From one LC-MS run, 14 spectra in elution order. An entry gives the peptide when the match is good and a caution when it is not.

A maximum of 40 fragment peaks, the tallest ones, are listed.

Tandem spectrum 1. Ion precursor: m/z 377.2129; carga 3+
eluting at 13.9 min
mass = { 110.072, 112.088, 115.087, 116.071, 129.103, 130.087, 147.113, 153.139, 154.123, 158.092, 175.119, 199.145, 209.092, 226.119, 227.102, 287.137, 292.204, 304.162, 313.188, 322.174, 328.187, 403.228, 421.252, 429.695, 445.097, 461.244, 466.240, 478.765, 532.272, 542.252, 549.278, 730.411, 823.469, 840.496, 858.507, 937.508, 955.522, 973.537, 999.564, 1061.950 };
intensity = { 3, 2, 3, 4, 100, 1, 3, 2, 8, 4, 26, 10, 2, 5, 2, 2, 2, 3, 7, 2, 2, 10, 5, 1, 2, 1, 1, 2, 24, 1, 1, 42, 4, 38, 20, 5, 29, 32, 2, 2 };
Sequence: not identified

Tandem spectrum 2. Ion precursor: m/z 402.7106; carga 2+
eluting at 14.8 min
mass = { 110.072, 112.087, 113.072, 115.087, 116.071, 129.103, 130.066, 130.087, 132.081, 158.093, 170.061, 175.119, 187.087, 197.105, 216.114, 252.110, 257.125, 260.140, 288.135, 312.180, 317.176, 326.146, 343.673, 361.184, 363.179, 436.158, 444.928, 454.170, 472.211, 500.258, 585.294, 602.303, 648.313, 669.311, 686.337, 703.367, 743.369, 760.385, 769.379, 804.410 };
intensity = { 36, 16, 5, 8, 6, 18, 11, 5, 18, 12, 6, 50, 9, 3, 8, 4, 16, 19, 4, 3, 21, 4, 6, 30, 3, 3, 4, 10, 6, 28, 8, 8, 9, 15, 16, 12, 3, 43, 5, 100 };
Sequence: no reliable match

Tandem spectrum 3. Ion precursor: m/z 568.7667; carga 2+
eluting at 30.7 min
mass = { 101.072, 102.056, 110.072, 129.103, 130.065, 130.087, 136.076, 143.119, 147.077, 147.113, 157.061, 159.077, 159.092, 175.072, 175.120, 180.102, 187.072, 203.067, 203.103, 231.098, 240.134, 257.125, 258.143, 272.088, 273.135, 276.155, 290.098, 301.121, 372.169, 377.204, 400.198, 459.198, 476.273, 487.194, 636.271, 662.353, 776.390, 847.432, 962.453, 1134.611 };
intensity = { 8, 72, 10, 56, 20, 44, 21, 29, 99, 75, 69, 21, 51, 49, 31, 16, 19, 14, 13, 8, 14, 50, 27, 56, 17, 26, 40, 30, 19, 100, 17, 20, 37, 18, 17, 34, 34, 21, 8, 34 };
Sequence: no confident match

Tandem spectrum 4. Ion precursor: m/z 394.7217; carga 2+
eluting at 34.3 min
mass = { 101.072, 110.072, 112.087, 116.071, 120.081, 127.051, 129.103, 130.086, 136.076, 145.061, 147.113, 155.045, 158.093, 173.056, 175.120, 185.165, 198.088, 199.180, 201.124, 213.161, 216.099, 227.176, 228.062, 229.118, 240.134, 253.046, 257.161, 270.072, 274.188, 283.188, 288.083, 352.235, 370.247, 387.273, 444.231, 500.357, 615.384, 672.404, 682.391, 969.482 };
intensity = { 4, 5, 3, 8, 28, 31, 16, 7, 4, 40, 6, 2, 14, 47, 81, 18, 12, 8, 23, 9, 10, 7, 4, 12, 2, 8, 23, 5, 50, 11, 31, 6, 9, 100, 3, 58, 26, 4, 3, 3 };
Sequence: none found
A peptide near this m/z would explain some peaks: DGDILVR (2+), giving 173.056 (b2), 175.120 (y1), 274.188 (y2), 288.083 (b3), 387.273 (y3), 500.357 (y4), 615.384 (y5), 672.404 (y6)

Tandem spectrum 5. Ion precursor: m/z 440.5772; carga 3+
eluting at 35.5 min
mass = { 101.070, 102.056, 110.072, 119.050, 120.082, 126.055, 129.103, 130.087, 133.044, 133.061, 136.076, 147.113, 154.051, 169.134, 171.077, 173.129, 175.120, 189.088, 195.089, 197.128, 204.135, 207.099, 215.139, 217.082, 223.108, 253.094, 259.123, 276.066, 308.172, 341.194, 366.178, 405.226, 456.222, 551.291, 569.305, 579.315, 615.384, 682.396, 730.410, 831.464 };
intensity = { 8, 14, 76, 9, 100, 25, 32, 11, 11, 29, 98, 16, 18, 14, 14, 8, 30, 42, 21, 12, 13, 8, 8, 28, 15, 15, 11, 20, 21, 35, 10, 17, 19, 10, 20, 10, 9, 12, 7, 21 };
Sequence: HGLPPAPVEQFK
P(correct): 70%
Could also be: something else (30%)
Fragment assignments: 101.070 (immonium Q), 102.056 (immonium E), 110.072 (immonium H), 120.082 (immonium F), 129.103 (y1-H2O), 130.087 (y1-NH3), 147.113 (y1), 195.089 (b2), 308.172 (b3), 405.226 (b4), 551.291 (y4)

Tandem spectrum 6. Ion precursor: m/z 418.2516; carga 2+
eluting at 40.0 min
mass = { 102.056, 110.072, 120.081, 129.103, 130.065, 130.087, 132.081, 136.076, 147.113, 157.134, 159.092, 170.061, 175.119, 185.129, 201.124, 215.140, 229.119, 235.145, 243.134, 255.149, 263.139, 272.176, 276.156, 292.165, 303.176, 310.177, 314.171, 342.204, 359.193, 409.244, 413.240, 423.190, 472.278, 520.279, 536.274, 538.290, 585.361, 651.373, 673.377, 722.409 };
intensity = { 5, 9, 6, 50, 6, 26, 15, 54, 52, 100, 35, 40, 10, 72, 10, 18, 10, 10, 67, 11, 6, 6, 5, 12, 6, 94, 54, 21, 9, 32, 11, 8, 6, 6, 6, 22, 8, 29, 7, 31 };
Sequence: IEAIVYK
P(correct): 90%
Calculated monoisotopic mass: 834.4851 Da | Precursor mass error: +4.2 ppm | Matched intensity: 70% | Bonds covered: 6 of 6
Fragment assignments: 102.056 (immonium E), 129.103 (y1-H2O), 130.087 (y1-NH3), 136.076 (immonium Y), 147.113 (y1), 157.134 (internal AI-CO), 185.129 (internal AI), 215.140 (a2), 235.145 (internal VY-CO), 243.134 (b2), 263.139 (internal VY), 292.165 (y2-H2O), 310.177 (y2), 314.171 (b3), 409.244 (y3), 413.240 (internal EAIV), 722.409 (y6)

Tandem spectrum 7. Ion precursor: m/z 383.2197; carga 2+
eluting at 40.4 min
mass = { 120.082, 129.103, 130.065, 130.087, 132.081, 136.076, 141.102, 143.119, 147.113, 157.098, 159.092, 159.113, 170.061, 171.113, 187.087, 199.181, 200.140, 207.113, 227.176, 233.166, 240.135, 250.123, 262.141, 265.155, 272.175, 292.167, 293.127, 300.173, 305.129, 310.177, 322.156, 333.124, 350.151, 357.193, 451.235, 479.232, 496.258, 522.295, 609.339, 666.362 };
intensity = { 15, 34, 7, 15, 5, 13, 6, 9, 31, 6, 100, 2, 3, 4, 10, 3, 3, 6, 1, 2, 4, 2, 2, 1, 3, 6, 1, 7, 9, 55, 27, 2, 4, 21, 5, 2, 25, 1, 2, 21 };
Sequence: unidentified

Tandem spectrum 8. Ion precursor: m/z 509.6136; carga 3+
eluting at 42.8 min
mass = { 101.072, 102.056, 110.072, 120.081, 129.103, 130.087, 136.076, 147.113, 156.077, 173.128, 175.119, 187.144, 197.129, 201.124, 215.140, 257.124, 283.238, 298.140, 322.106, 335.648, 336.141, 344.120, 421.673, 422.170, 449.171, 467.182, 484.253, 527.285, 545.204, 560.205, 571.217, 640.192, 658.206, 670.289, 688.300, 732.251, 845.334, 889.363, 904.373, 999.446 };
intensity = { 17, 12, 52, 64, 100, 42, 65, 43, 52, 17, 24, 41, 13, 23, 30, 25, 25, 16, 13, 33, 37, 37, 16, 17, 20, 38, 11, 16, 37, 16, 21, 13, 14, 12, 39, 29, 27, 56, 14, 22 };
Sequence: KSTLNIADTVINTH
P(correct): 60%
Could also be: something else (40%)
Fragment assignments: 110.072 (immonium H), 156.077 (y1), 257.124 (y2), 484.253 (y4), 527.285 (b5-NH3)

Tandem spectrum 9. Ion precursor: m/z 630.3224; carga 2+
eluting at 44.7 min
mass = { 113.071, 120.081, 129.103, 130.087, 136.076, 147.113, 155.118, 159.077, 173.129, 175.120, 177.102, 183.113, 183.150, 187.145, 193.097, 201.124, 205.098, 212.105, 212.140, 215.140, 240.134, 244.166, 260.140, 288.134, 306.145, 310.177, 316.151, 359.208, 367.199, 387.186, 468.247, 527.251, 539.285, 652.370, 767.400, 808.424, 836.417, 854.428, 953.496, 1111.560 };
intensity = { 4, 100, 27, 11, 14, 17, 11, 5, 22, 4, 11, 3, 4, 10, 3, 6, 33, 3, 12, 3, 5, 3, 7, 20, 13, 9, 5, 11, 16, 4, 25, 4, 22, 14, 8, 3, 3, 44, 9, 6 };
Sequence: FGTVSDIATGYK selected as M+1
P(correct): 90%
Calculated monoisotopic mass: 1257.6241 Da | Matched intensity: 84% | Bonds covered: 11 of 11
Fragment assignments: 120.081 (immonium F), 129.103 (y1-H2O), 130.087 (y1-NH3), 136.076 (immonium Y), 147.113 (y1), 159.077 (internal GT), 173.129 (internal TV-CO), 177.102 (a2), 183.113 (internal TV-H2O), 201.124 (internal TV), 205.098 (b2), 288.134 (b3-H2O), 306.145 (b3), 310.177 (y2), 316.151 (internal SDI), 367.199 (y3), 387.186 (internal SDIA), 468.247 (y4), 539.285 (y5), 652.370 (y6), 767.400 (y7), 836.417 (y8-H2O), 854.428 (y8), 953.496 (y9), 1111.560 (y11)

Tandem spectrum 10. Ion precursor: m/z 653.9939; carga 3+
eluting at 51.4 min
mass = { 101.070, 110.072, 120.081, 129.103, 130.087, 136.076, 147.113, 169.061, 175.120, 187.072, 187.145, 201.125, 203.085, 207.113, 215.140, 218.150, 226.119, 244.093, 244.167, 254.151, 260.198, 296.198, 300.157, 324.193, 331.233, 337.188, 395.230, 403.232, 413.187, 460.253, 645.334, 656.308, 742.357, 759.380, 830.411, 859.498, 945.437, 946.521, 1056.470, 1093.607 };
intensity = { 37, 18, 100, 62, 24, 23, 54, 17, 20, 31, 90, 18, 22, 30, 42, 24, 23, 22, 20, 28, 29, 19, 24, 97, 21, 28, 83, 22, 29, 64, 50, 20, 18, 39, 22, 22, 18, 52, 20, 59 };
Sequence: unassigned
A peptide near this m/z would explain some peaks: EGLMAATVLQDANGQGGGAAK (3+), giving 147.113 (y1), 187.072 (b2), 218.150 (y2), 300.157 (b3), 403.232 (y5), 460.253 (y6), 645.334 (y8), 830.411 (y10), 945.437 (y11)

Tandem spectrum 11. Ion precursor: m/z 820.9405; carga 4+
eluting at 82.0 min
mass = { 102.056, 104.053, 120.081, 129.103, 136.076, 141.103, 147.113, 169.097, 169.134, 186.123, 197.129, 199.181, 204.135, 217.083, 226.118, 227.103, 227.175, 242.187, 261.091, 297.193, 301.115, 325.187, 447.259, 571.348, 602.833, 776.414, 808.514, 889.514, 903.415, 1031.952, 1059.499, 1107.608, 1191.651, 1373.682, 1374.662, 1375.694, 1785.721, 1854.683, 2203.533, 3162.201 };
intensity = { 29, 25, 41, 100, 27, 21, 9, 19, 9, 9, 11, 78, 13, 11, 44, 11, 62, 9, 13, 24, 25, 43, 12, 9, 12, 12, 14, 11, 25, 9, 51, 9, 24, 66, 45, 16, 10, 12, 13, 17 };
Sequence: LLMENGEIPAGVISEIKIPEEELTEVKDGK
P(correct): 60%
Could also be: something else (40%)
Fragment assignments: 102.056 (immonium E), 104.053 (immonium M), 129.103 (y1-H2O), 147.113 (y1), 186.123 (y2-H2O), 199.181 (a2), 204.135 (y2), 226.118 (internal PAG), 227.175 (b2), 301.115 (internal ENG), 325.187 (internal PAGV), 447.259 (y4), 776.414 (y7), 889.514 (y8), 1373.682 (y12)

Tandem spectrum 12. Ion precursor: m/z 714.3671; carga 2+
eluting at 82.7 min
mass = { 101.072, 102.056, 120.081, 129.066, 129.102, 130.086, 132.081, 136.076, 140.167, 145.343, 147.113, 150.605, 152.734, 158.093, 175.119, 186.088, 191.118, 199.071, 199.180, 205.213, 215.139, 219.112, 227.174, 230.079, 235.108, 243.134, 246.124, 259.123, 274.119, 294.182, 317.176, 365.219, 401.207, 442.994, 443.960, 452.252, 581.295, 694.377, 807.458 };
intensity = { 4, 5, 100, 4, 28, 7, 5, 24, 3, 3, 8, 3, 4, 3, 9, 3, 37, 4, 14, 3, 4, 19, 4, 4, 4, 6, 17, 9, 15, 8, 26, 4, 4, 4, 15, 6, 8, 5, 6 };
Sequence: no reliable match

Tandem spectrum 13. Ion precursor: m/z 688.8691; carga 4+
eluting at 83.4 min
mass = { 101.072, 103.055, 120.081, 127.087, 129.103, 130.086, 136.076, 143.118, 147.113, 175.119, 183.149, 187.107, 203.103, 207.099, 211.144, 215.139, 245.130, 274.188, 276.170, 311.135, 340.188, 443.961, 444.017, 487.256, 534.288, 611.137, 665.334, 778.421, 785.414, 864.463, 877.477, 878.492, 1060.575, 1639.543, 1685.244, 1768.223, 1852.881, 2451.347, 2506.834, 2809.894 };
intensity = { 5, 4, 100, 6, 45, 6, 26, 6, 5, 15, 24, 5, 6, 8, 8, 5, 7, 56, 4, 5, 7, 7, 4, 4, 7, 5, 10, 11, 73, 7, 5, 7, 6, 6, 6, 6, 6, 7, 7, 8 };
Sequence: unidentified

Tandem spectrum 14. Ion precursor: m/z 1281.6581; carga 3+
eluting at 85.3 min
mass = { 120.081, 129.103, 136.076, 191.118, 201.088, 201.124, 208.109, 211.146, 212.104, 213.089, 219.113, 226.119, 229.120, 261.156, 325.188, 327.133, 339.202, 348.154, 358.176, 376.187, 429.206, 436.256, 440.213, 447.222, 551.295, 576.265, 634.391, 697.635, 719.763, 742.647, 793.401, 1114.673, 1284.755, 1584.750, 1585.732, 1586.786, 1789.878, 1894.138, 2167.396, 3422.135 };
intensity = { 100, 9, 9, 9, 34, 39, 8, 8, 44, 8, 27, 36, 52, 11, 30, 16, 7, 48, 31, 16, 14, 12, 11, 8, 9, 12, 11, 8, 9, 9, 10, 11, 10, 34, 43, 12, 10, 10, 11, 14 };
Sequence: no reliable match

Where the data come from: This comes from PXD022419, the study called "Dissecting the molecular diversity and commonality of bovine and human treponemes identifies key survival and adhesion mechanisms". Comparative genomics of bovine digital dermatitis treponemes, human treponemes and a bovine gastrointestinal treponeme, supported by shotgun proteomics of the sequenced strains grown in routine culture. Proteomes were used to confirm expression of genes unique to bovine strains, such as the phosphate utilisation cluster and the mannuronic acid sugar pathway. The sample: material: cell pellet. Protease for the digest: trypsin. Source instrument: Q Exactive.